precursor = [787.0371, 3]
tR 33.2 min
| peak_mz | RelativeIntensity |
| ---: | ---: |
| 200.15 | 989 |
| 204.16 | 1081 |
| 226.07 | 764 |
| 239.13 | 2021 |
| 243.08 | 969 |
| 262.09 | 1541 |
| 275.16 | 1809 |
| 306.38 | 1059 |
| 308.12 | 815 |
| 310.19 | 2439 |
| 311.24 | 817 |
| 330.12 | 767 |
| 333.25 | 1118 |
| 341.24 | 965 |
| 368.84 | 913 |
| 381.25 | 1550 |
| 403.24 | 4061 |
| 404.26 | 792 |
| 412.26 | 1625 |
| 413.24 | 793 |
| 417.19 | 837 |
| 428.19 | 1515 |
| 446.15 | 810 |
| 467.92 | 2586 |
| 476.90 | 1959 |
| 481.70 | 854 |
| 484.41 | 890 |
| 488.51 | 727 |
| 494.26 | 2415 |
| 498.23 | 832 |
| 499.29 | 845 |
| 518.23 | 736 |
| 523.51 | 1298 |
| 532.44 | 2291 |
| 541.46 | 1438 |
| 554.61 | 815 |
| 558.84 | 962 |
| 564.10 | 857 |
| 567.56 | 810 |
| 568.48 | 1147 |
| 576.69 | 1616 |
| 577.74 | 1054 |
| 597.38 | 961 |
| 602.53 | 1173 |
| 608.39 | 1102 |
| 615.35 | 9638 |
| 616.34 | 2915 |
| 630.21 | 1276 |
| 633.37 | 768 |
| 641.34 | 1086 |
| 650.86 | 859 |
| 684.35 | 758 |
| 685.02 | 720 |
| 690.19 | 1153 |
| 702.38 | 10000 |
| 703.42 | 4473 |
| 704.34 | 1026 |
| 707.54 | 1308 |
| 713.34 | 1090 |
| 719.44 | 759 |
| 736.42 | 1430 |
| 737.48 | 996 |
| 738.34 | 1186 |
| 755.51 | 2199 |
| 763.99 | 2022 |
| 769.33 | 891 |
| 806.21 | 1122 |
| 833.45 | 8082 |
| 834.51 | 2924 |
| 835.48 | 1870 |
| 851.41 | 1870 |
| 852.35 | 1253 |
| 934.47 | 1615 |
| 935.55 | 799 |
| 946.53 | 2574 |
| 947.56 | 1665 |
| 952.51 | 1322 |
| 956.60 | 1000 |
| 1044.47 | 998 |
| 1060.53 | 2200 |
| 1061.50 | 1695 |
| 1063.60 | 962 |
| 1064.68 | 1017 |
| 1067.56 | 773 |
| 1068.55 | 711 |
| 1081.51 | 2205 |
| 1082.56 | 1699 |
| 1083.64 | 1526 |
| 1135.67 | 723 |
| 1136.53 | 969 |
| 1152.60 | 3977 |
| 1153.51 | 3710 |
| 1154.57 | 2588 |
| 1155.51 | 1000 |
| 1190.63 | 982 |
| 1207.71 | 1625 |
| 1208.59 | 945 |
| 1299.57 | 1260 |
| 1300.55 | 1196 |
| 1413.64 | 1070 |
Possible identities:
#1 THAALNQDTEAFNLMSPDGAAGK (confidence 99%)
Formula: C99H155N29O36S
Precursor mass error: -0.7 ppm
Matched intensity: 60%
Bond coverage: 19 of 22
Residues the ladder does not order: T1-H2, G19-A20, G22-K23
Explained peaks: 204.16 is y2, 239.13 is b2, 275.16 is y3, 310.19 is b3, 368.84 is b7++, 381.25 is b4, 403.24 is y5, 404.26 is y5 13C, 476.90 is b9++, 494.26 is b5, 518.23 is y6, 541.46 is b10++, 576.69 is b11++, 608.39 is b6, 615.35 is y7, 616.34 is y7 13C, 641.34 is b12-H2O++, 684.35 is y8-H2O, 702.38 is y8, 703.42 is y8 13C, 707.54 is b13++, 719.44 is b7-NH3, 736.42 is b7, 763.99 is b14++, 833.45 is y9, 834.51 is y9 13C, 851.41 is b8, 852.35 is b8 13C, 934.47 is b9-H2O, 935.55 is b9-H2O 13C, 946.53 is y10, 947.56 is y10 13C, 952.51 is b9, 1060.53 is y11, 1061.50 is y11 13C, 1081.51 is b10, 1082.56 is b10 13C, 1135.67 is b11-NH3, 1152.60 is b11, 1207.71 is y12, 1208.59 is y12 13C, 1299.57 is b12, 1300.55 is b12 13C, 1413.64 is b13

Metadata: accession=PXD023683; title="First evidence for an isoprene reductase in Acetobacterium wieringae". Peptides were generated by digestion with trypsin. MS2 spectra: HCD, acquired on Orbitrap Fusion Lumos. Fragment m/z values are accurate only to about 0.5.